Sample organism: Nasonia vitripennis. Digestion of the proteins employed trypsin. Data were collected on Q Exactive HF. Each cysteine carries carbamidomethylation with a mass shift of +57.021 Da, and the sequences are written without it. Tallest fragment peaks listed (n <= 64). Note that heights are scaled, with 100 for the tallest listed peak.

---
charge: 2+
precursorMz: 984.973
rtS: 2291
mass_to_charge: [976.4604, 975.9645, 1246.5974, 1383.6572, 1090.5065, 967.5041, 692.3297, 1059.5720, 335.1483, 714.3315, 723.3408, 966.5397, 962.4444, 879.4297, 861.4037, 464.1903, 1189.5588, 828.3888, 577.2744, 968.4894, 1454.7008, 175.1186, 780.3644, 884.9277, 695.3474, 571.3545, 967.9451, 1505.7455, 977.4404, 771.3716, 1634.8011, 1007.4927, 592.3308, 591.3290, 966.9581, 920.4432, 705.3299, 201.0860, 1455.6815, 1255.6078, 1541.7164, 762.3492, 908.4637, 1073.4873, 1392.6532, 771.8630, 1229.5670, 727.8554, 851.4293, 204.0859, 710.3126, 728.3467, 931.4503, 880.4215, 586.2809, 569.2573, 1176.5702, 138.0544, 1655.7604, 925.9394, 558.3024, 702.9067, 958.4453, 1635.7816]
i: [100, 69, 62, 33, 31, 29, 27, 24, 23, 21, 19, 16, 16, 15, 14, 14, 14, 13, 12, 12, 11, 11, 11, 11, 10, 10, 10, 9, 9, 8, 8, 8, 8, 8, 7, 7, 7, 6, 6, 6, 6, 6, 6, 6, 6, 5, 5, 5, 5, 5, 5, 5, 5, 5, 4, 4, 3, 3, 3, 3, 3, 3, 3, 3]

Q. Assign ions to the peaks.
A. 175.1186 [y1], 201.0860 [b2], 335.1483 [y2], 464.1903 [y3], 569.2573 [b6-NH3], 577.2744 [y4], 586.2809 [b6], 692.3297 [y11++], 695.3474 [a7], 705.3299 [b7-H2O], 714.3315 [y5], 723.3408 [b7], 727.8554 [y12++], 762.3492 [b8-H2O], 771.3716 [y13++], 780.3644 [b8], 828.3888 [y14++], 851.4293 [a9], 861.4037 [y6], 879.4297 [b9], 884.9277 [y15++], 920.4432 [y16++], 962.4444 [y7], 975.9645 [p-H2O++], 976.4604 [p-NH3++], 1007.4927 [b10], 1073.4873 [y8-NH3], 1090.5065 [y8], 1189.5588 [y9], 1229.5670 [y10-NH3], 1246.5974 [y10], 1255.6078 [b12], 1383.6572 [y11], 1392.6532 [b13], 1454.7008 [y12], 1505.7455 [b14], 1541.7164 [y13], 1634.8011 [b15], 1655.7604 [y14]

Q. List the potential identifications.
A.
1. EALNSAHGVQTFHIECR 99%

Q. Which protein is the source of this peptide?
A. Spectrin beta chain (A0A7M7QIP2), residues 945 to 961; the same sequence is also encoded elsewhere (other genes: 8).

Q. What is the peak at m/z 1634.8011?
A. The ion at m/z 1634.8011 is b15, corresponding to the first 15 residues (EALNSAHGVQTFHIE), charge 1+.

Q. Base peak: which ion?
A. That peak, m/z 976.4604, is p-NH3++: the whole peptide after loss of ammonia.